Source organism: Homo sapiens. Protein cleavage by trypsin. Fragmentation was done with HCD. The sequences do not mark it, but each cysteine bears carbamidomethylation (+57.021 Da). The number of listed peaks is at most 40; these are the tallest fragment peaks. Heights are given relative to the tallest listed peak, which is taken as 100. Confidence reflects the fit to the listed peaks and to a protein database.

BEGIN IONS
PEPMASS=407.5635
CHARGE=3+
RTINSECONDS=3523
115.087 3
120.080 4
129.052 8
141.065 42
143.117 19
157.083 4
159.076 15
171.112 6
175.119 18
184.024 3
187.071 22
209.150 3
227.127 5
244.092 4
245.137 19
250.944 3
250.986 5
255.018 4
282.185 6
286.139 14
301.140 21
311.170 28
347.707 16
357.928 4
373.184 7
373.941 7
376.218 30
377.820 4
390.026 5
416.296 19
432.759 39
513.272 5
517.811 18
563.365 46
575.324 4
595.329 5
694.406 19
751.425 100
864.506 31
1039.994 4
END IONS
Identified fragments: y6 751.425; y4 563.365; y7^2+ 432.759; y7 864.506; y6^2+ 376.218; b2 187.071; internal GL-CO 143.117; y5 694.406; y3 416.296; y1 175.119; y9^2+ 517.811; y5^2+ 347.707; a2 159.076; internal DGL 286.139; y4^2+ 282.185; internal GL 171.112; imm F 120.080; y10^2+ 575.324; b3 244.092
Best match: ADGLLGMFLKR
Assignment confidence: 99%
Also possible: none in contention
Theoretical neutral mass: 1219.6747 Da
Cleavages seen: 9 of 10
Taxon: Homo sapiens
Residues the ladder does not order: L9-K10